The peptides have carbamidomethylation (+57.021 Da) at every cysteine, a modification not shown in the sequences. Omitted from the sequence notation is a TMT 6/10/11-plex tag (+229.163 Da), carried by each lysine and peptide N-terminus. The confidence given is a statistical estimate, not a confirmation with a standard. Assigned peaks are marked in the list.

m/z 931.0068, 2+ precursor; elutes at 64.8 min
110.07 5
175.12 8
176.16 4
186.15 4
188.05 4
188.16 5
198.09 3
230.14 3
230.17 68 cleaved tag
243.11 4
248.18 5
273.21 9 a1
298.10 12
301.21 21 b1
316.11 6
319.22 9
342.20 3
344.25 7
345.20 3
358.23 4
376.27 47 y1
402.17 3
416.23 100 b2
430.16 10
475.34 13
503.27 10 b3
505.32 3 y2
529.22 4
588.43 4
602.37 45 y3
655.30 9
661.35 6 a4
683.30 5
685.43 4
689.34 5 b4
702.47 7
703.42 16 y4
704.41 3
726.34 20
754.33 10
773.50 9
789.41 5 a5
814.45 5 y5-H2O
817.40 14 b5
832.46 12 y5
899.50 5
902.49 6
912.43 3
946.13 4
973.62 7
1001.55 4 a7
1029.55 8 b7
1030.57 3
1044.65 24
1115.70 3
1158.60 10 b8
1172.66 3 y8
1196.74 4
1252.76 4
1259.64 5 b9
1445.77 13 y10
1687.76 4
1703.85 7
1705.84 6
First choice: AN(+0.98)SWQLVETPEK
Confidence in the match: very strong
Alternative assignments: none
Molecular formula: C78[13C]8H135N17[15N]2O26
Calculated mass: 1860.0035 Da
Mass error: -2.4 ppm
Share of listed intensity explained: 60%
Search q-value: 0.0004

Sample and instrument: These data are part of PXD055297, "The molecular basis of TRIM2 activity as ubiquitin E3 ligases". Species in the dataset: Homo sapiens and Mus musculus. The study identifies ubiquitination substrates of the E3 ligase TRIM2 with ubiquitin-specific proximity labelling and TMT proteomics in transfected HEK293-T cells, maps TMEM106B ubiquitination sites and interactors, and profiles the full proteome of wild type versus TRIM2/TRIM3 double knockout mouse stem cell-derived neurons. The sample: method: TMT isobaric labelling, high pH reversed-phase fractionation, nanoLC-MS/MS DDA; fraction: fraction 10. enzyme=trypsin. Fragmentation used: HCD.